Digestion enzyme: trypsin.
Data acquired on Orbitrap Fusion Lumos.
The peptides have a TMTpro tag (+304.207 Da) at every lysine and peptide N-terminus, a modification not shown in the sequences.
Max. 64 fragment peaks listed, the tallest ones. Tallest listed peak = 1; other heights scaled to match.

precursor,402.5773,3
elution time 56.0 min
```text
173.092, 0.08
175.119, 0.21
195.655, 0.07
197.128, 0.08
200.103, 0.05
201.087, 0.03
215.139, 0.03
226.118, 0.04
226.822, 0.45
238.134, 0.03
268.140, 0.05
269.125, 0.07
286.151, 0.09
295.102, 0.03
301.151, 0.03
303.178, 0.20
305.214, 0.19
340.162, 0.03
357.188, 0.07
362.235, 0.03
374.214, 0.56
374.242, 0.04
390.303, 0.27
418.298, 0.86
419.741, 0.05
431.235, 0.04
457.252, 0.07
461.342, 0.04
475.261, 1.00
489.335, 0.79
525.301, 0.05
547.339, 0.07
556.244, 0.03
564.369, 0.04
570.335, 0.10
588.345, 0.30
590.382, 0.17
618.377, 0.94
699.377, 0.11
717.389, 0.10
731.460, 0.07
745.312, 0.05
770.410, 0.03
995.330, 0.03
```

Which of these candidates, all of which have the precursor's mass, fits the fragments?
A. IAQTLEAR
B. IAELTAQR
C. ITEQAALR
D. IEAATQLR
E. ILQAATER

(B)
Per candidate, the matched b and y ions number 4 for A, 11 for B, 2 for C, 5 for D and 2 for E.

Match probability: 99%
Annotated peaks: 475.261 = y4; 618.377 = b3; 418.298 = b1; 489.335 = b2; 374.214 = y3; 588.345 = y5; 390.303 = a1; 175.119 = y1; 303.178 = y2; 305.214 = whole tag; 590.382 = a3; 699.377 = y6-H2O; 570.335 = y5-H2O; 717.389 = y6; 286.151 = y2-NH3; 173.092 = int TA; 197.128 = int LT-H2O; 457.252 = y4-H2O; 731.460 = b4; 357.188 = y3-NH3; 200.103 = int AQ; 461.342 = a2; 201.087 = int AE; 301.151 = int TAQ; 238.134 = y4++; 215.139 = int LT; 770.410 = y7-H2O